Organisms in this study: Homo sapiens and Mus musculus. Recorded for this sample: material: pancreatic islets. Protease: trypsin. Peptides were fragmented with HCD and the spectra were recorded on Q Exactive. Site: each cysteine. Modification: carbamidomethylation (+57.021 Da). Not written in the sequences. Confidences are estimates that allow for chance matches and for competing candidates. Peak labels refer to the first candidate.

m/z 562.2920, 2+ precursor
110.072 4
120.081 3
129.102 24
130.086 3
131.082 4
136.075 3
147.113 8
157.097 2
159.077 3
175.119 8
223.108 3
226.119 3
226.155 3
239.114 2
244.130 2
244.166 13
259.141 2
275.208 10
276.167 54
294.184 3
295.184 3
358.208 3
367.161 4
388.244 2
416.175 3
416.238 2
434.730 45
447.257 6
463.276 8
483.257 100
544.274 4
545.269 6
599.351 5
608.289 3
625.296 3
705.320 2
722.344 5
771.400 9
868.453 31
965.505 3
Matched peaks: y9²⁺ = 483.257, y8²⁺ = 434.730, y8 = 868.453, y1-H2O = 129.102, y2 = 244.166, y7 = 771.400, y1 = 147.113, y5 = 599.351, internal PPGD = 367.161, a2 = 131.082, y3 = 358.208, y9 = 965.505, internal PGDLQN = 625.296, y1-NH3 = 130.086, y2-H2O = 226.155, b2 = 159.077
Peptide matches:
1. ASPPGDLQNPK (0.99)
Modified residues: none; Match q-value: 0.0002; From protein: DNA fragmentation factor subunit alpha (DFFA, O00273); Protein positions: 314-324; Taxon: Homo sapiens